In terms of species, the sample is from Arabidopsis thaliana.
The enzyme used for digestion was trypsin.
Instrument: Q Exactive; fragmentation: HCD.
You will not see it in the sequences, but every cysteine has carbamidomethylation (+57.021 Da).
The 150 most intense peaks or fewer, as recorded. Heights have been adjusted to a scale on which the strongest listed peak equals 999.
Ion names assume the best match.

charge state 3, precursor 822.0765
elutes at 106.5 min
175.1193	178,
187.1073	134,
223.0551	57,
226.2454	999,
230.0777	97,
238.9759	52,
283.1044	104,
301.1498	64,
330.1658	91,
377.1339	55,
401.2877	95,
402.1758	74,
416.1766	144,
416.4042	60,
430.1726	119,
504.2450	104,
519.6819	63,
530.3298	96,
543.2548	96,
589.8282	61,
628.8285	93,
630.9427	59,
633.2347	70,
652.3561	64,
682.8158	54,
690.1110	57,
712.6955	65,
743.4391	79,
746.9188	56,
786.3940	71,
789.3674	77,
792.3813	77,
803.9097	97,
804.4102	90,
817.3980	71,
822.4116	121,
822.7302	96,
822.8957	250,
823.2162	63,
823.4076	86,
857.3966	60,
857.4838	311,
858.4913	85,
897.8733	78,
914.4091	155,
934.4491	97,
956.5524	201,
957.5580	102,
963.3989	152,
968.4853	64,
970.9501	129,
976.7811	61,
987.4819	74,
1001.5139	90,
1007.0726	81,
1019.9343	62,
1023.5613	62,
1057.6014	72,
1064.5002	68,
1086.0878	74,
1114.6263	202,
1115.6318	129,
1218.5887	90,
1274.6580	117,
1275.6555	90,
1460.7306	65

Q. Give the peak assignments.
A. y1 +R = 175.12, y3 +II = 401.29, y4 +E = 530.33, y6 +NV = 743.44, y7 +N = 857.48, y8 +V = 956.55, y9 +T = 1057.60, y10 +G = 1114.63, y11 +C = 1274.66, y14^2+ +FGQ = 803.91, y17^2+ +SEL = 968.49, b2 +SV = 187.11, b3 +N = 301.15, b4 +D = 416.18, y11-18^2+ = 628.83, b9-18 = 987.48, internal ISE = 330.17, y14^2+ 13C = 804.41, y7 13C = 858.49, y8 13C = 957.56, y10 13C = 1115.63, y11 13C = 1275.66

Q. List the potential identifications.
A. SVNDISELFGQCGTVNNVEIIR
Match confidence: 99%